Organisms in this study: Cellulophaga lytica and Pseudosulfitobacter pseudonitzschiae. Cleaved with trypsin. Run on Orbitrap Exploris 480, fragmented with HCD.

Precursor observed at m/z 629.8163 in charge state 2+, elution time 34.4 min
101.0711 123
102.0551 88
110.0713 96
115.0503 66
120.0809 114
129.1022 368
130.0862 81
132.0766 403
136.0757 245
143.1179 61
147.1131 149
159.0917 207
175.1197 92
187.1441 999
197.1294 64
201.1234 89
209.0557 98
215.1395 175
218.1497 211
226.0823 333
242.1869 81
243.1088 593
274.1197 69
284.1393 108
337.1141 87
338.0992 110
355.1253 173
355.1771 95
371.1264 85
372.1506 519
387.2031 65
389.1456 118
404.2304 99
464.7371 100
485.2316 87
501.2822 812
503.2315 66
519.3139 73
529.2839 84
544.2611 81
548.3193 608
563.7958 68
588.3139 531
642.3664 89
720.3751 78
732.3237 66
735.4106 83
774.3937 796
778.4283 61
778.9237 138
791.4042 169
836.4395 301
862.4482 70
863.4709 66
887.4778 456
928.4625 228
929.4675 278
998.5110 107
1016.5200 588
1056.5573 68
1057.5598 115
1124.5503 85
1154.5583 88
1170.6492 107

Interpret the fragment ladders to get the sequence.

The precursor ion (m/z 629.8163, charge 2+) has a neutral mass of 1257.618 Da.

The y-ion series, read from the C-terminus, with a start of 19.018 (water plus a proton):
y1 147.1131: +128.0953 = K
y2 218.1497: +71.0366 = A
y3 404.2304: +186.0807 = W
y4 501.2822: +97.0518 = P
y5 588.3139: +87.0317 = S
y6 774.3937: +186.0798 = W
y7 887.4778: +113.0841 = L/I
y8 1016.5200: +129.0422 = E
From: last y ion; to: whole peptide (MH+); difference: 242.11 = a gap consistent with N + Q

The b ions, taken from the N-terminus, build up from a proton (1.007):
b2 243.1088: +242.1015 = a gap consistent with N + Q
b3 372.1506: +129.0418 = E
b4 485.2316: +113.0810 = L/I

The steps fix [242.1015]ELWSPWAK, where a mass stands for residues that they leave open. L is written for L/I.

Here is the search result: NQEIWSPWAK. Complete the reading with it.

242.1015: NQ, 242.102 by calculation
Its calculated mass is 1257.614 Da, and the precursor gives 1257.618.

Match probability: 0.99
Assignments:
101.0711,immonium Q
102.0551,immonium E
129.1022,y1-H2O
130.0862,y1-NH3
147.1131,y1
159.0917,immonium W
201.1234,y2-NH3
218.1497,y2
226.0823,b2-NH3
243.1088,b2
274.1197,internal WS
284.1393,internal PW
355.1253,b3-NH3
355.1771,internal PWA
372.1506,b3
387.2031,y3-NH3
404.2304,y3
485.2316,b4
501.2822,y4
588.3139,y5
774.3937,y6
887.4778,y7
998.5110,y8-H2O
1016.5200,y8